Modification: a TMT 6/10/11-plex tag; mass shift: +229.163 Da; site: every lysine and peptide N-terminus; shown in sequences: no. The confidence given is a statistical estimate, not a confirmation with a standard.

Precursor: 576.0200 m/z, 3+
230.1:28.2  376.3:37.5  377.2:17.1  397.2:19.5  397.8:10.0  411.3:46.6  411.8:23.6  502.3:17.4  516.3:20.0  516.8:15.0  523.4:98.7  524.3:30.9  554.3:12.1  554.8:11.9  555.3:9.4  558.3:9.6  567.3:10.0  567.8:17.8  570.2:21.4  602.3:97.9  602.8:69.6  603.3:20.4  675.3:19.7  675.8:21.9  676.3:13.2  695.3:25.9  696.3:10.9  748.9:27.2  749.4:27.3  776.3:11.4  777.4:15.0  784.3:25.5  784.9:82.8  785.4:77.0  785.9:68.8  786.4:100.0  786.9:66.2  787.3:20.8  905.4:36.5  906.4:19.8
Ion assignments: y1 +K at 376.3, y2 +F at 523.4, y4 +GD at 695.3, y6 +PI at 905.4, y8++ +SK at 675.3, b3++ +FSK at 411.3, b5++ +PI at 516.3, b7++ +GD at 602.3, p-H2O+++ at 570.2, y2 iso1 at 524.3, y4 iso1 at 696.3, y6 iso1 at 906.4
Candidate: FSKPIGDFK, confident
Monoisotopic mass: 1725.0434 Da
Mass error: -3.0 ppm
Explained intensity: 35%
Backbone bonds with an ion: 5 of 8
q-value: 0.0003
Organism: Homo sapiens
Precursor neutral mass: 1725.038 Da

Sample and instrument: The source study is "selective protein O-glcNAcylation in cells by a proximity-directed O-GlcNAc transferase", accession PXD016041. The biological material was derived from Homo sapiens. TMT-labelled desalted peptides; nanoAcquity C18 trap and BEH C18 column, 120 min acetonitrile gradient; Orbitrap Fusion, HCD top-20 with oxonium-ion-triggered EThcD. The protease used was trypsin. Instrument used: LTQ Orbitrap. Fragmentation used: CID. Fragments were measured at unit resolution, so match them within 0.5 m/z.